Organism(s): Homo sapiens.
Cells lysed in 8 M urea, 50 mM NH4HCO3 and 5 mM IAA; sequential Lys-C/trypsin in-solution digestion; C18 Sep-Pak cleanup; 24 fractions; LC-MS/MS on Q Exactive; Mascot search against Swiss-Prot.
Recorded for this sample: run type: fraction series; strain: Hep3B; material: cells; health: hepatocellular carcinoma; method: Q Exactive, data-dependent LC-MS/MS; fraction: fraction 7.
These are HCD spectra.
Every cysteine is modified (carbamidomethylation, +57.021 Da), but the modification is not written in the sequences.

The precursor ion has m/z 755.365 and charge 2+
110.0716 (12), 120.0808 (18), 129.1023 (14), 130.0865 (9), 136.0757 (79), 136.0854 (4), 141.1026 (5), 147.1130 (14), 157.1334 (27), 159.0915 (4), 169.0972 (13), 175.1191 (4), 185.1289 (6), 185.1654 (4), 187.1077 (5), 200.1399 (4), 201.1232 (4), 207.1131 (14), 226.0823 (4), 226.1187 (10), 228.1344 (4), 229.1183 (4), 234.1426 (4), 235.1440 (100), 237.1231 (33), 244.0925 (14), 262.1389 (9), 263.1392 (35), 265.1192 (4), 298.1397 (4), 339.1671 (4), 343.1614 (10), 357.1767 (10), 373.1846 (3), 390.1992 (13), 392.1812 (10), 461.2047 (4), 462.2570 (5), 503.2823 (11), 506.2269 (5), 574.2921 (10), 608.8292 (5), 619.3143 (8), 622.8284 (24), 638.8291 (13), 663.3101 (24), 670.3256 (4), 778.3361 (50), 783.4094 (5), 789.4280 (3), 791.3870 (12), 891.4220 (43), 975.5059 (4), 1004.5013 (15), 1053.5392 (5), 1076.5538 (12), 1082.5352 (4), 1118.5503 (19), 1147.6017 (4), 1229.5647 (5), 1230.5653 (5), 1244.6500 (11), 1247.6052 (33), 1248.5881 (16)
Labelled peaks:
* 147.1130 = y1
* 390.1992 = y3
* 503.2823 = y4
* 663.3101 = y5
* 778.3361 = y6
* 891.4220 = y7
* 1004.5013 = y8
* 1118.5503 = y9
* 1247.6052 = y10
* 263.1392 = b2
* 392.1812 = b3
* 506.2269 = b4
* 619.3143 = b5
* 129.1023 = y1-H2O
* 130.0865 = y1-NH3
* 1229.5647 = y10-H2O
* 1230.5653 = y10-NH3
* 235.1440 = a2
* 200.1399 = internal NL-CO
* 201.1232 = internal VE-CO
* 226.0823 = internal EN-H2O
* 228.1344 = internal NL
* 229.1183 = internal VE
* 244.0925 = internal EN
* 339.1671 = internal ENL-H2O
* 343.1614 = internal VEN
* 357.1767 = internal ENL
* 136.0757 = Imm-Y
Match: YVENLIDCLNEK
Confidence: 0.99
Calculated mass: 1508.7181 Da
Share of listed intensity explained: 63%
Bond coverage: 9 of 11
Protein: Intron Large complex component GCFC2 (GCFC2, P16383)
Location: 329-340
Species: Homo sapiens
Observed mass: 1508.715 Da
Residues whose order the peaks leave open: Y1-V2, N10-E11